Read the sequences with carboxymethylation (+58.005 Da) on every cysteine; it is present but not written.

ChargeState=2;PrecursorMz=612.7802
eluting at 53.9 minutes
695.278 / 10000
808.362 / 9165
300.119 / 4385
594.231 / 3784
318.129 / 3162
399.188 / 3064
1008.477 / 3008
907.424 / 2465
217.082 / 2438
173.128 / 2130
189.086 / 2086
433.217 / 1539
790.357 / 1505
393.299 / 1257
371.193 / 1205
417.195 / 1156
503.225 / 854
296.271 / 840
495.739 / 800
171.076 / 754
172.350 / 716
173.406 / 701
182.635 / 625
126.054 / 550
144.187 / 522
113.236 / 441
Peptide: SETVLTCSNGR, high
PTMs: only the fixed ones
Elemental formula: C47H81N15O21S
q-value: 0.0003
Taxon: Mus musculus
Order not shown by the fragments: S1-E2, S8-R11
Fragment matches: a_2 (189.09); b_2 (217.08); b_3-18 (300.12); b_3 (318.13); b_4-18 (399.19); b_4 (417.20); y_4 (433.22); y_9-18^2 (495.74); y_5 (594.23); y_6 (695.28); y_7-18 (790.36); y_7 (808.36); y_8 (907.42); y_9 (1008.48)

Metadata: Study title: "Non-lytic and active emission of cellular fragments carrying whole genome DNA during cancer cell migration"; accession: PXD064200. The sample was obtained from Mus musculus. Peptides were generated by digestion with trypsin. Analysis was carried out on Orbitrap Fusion.